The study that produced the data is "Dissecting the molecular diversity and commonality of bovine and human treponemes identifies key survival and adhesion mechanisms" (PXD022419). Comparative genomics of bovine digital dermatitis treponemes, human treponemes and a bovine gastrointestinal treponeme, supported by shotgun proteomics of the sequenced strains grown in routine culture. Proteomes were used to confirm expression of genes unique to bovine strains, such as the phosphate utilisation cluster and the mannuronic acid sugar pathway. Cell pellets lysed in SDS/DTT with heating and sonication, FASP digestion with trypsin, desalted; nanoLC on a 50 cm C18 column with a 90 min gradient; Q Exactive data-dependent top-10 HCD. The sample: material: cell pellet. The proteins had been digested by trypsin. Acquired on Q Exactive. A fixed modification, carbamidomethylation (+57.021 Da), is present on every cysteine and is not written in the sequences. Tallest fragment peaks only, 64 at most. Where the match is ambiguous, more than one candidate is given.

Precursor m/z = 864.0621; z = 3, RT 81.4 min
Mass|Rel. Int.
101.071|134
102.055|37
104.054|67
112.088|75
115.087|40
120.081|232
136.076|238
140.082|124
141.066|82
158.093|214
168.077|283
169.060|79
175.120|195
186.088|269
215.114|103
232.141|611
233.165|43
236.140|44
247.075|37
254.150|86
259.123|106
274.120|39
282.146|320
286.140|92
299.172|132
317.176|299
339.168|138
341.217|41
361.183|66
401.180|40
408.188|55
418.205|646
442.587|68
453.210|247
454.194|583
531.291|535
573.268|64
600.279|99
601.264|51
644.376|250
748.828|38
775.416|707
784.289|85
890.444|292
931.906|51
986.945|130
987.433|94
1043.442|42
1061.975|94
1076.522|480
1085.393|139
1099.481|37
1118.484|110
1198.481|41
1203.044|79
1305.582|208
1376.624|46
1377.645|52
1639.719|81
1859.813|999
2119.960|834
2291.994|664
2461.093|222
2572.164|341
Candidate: QGLGDFIGYSGPAGGDWDMLIGEGR with a sodium ion in place of a proton (+21.982 Da) (unlocalised) - very likely, 90%
Measured neutral mass: 2589.164 Da
Labelled peaks: 1859.813 = y18 | 2119.960 = y20 | 775.416 = y7 | 2291.994 = y22 | 418.205 = y4 | 232.141 = y2 | 454.194 = b5-NH3 | 531.291 = y5 | 1076.522 = y9 | 282.146 = b3-NH3 | 890.444 = y8 | 168.077 = b2-H2O | 186.088 = b2 | 644.376 = y6 | 453.210 = b5-H2O | 136.076 = Y immonium | 120.081 = F immonium | 158.093 = a2 | 175.120 = y1 | 339.168 = b4-NH3 | 101.071 = a1 | 299.172 = b3 | 986.945 = y19++ | 215.114 = y2-NH3 | 600.279 = b6-H2O | 286.140 = LGD internal | 1639.719 = y16 | 1203.044 = y23++ | 169.060 = b2-NH3 | 112.088 = R-NH3 immonium | 104.054 = M immonium | 361.183 = y3 | 1377.645 = b15 | 601.264 = b6-NH3 | 401.180 = y4-NH3 | 102.055 = E immonium | 247.075 = DM internal